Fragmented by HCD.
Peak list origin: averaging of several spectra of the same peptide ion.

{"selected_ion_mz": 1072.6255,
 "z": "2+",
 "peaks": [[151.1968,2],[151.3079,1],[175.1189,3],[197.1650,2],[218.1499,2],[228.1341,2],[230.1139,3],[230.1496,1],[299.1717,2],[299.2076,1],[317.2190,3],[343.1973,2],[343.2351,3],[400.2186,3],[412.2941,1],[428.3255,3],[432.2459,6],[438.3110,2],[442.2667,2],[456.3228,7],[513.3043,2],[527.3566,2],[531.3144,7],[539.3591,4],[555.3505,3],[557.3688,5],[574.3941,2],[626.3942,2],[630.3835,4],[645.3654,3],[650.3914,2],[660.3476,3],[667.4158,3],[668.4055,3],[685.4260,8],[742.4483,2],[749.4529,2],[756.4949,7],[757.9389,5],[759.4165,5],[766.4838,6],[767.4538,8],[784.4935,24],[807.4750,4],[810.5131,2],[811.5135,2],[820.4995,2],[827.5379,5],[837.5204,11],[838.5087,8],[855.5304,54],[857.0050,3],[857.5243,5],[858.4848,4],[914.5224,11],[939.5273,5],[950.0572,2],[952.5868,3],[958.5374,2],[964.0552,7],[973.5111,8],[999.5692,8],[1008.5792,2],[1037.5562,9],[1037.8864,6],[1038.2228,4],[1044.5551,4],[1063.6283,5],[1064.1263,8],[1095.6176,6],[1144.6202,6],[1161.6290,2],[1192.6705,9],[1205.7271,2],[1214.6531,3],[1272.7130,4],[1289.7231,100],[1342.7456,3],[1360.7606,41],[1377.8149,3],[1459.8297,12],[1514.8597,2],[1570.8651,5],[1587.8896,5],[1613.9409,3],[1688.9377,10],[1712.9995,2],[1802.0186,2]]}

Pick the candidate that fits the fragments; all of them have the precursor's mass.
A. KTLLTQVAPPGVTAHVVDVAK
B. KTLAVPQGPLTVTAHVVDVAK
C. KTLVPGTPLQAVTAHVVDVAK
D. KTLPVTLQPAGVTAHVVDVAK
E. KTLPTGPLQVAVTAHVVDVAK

A, i.e. KTLLTQVAPPGVTAHVVDVAK.

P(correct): 99%
Matched peaks: y2 218.1499, internal-QV 228.1341, internal-TQ 230.1139, b2 230.1496, internal-QVA 299.1717, y3-H2O 299.2076, y3 317.2190, internal-LTQ 343.1973, b3 343.2351, internal-TQVA 400.2186, a4 428.3255, y4 432.2459, b4-H2O 438.3110, internal-LTQV 442.2667, b4 456.3228, y5-H2O 513.3043, y5 531.3144, b5-H2O 539.3591, b5 557.3688, y6 630.3835, y13++ 645.3654, b6-H2O 667.4158, b6-NH3 668.4055, b6 685.4260, a7 756.4949, b15++ 757.9389, b7-H2O 766.4838, b7 784.4935, b16++ 807.4750, a8 827.5379, b8-H2O 837.5204, b8 855.5304, b17++ 857.0050, b18++ 914.5224, y9 939.5273, b9 952.5868, b19++ 964.0552, b20++ 999.5692, y20++ 1008.5792, prec-H2O++ 1063.6283, prec-H2O++ M+1 1064.1263, y11 1095.6176, y12 1192.6705, b12 1205.7271, y13 1289.7231, y14-H2O 1342.7456, y14 1360.7606, b14 1377.8149, y15 1459.8297, b15 1514.8597, y16-NH3 1570.8651, y16 1587.8896, b16 1613.9409, y17 1688.9377, b17 1712.9995, y18 1802.0186